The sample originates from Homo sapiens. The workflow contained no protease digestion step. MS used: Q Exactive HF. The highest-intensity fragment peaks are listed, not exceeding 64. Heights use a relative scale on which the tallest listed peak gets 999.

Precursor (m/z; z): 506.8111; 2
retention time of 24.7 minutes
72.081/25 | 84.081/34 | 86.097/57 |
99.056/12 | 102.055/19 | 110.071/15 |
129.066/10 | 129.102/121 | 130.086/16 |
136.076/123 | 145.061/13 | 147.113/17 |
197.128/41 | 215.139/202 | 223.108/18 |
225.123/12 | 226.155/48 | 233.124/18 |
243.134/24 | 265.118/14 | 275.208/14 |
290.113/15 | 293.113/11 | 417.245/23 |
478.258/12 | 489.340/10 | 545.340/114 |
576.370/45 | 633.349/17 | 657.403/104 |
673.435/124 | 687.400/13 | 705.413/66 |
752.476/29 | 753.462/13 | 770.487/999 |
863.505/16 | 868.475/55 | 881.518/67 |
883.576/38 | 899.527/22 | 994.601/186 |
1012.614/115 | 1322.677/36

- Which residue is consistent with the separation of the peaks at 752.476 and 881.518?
  A difference of 129.042 is observed; it matches glutamate (E), residue mass 129.043.

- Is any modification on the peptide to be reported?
  No, nothing to report.

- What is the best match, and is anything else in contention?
  ELPKKREL, 0.99

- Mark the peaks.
  84.081 -> imm(K-NH3), 86.097 -> imm(L/I), 102.055 -> a1, 215.139 -> a2, 225.123 -> b2-H2O, 226.155 -> PK internal, 243.134 -> b2, 417.245 -> y3, 545.340 -> y4, 673.435 -> y5, 752.476 -> b6, 753.462 -> y6-NH3, 770.487 -> y6, 863.505 -> b7-H2O, 881.518 -> b7, 883.576 -> y7, 1012.614 -> parent